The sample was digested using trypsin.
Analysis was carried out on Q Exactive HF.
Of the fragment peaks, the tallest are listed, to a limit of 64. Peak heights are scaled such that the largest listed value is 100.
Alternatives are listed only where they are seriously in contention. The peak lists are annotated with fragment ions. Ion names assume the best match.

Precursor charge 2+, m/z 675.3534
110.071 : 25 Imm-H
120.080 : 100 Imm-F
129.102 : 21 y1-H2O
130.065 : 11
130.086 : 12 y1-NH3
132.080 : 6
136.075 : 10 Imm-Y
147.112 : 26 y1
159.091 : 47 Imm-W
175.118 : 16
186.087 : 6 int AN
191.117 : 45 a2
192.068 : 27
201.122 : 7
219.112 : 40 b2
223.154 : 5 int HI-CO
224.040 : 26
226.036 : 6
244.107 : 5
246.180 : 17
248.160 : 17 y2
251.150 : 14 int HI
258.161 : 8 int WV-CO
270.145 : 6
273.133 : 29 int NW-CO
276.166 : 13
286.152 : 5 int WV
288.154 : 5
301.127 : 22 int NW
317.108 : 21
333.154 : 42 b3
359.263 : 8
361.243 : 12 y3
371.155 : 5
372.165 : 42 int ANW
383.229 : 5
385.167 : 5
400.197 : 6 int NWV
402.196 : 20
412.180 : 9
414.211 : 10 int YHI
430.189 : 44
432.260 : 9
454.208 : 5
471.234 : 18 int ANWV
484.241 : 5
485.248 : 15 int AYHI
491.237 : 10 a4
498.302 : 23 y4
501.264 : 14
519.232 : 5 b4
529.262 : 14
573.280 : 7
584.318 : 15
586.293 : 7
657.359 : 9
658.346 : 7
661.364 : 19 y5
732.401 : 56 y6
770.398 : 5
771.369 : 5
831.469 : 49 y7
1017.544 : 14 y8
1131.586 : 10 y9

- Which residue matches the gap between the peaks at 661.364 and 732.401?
  Taking the difference yields 71.037, in agreement with alanine (A), residue mass 71.037.

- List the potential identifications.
  FANWVAYHITK [secure, 99%]